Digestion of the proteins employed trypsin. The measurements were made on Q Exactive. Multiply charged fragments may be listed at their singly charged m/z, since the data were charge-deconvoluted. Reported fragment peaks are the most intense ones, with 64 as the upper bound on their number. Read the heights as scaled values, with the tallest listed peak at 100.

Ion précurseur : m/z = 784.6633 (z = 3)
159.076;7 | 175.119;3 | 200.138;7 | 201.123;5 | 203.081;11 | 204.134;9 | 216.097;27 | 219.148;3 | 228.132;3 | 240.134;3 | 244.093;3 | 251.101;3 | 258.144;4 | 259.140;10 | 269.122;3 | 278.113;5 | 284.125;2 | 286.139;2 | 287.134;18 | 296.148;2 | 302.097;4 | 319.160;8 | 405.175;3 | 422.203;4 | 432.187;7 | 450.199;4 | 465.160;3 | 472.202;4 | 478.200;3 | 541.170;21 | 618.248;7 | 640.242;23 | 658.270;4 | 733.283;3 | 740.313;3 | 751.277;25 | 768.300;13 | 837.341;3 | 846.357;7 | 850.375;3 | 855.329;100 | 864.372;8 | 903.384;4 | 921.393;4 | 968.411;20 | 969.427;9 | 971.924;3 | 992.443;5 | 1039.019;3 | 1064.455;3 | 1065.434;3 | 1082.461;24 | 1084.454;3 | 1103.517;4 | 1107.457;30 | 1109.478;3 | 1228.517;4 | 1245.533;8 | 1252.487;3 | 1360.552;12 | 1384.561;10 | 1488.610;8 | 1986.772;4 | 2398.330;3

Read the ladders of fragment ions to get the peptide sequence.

The precursor at m/z 784.6633 with charge 3+ has a neutral mass of 2350.968 Da.

Start at 19.018 (water plus a proton) and follow the y series from the C-terminus:
y2 204.134: +185.116 = a gap that may be G + K (this step gives no order)
y3 319.160: +115.026 = D
y4 541.170: +222.010 = C(+119.00)
y5 640.242: +99.072 = V
y6 768.300: +128.058 = Q
y7 855.329: +87.029 = S
y8 968.411: +113.082 = L/I
y9 1082.461: +114.050 = N
y10 1245.533: +163.072 = Y
y11 1360.552: +115.019 = D
y(n) 1488.610: +128.058 = a gap that may be Q, or A + G (this step gives no order)
From the final y ion to the whole peptide (MH+): 863.37 = an open gap

b ions read from the N-terminal end; the starting point is a proton (1.007):
b2 159.076: +158.069 = a gap that may be A + S, or G + T (this step gives no order)
b3 216.097: +57.021 = G
b4 287.134: +71.037 = A
b5 450.199: +163.065 = Y
b(n) 751.277: +301.078 = an open gap
b(n) 864.372: +113.095 = L/I
b(n) 921.393: +57.021 = G
b(n) 992.443: +71.050 = A
b(n) 1107.457: +115.014 = D
b(n) 1384.561: +277.104 = a gap that may be N + Y (this step gives no order)

The steps fix [gap 158.069]GAY[gap 301.078]LGADYNLSQVC[Cysteinyl]D[gap 185.116], where a mass stands for residues that they leave open. L stands for leucine or isoleucine, which have the same mass.

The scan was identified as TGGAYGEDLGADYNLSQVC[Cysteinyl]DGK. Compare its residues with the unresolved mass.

158.069 Da is TG, whose residues add up to 158.069.
301.078 Da is GED, whose residues add up to 301.091.
185.116 Da is GK, whose residues add up to 185.116.
The whole peptide comes to 2350.968 Da, against 2350.968 measured.

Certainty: 0.90
Fragment ions: 204.134 y2, 319.160 y3, 541.170 y4, 640.242 y5, 768.300 y6, 855.329 y7, 968.411 y8, 1082.461 y9, 1245.533 y10, 1360.552 y11, 1488.610 y13, 159.076 b2, 216.097 b3, 287.134 b4, 450.199 b5, 751.277 b8, 864.372 b9, 921.393 b10, 992.443 b11, 1107.457 b12, 1384.561 b14, 1064.455 y9-H2O, 1065.434 y9-NH3, 269.122 b4-H2O, 432.187 b5-H2O, 618.248 b7-H2O, 733.283 b8-H2O, 846.357 b9-H2O, 903.384 b10-H2O, 259.140 a4, 422.203 a5, 200.138 internal-NL-CO, 201.123 internal-LS, 228.132 internal-NL, 244.093 internal-GAD, 278.113 internal-YN, 286.139 internal-DLG, 302.097 internal-GED, 465.160 internal-YGED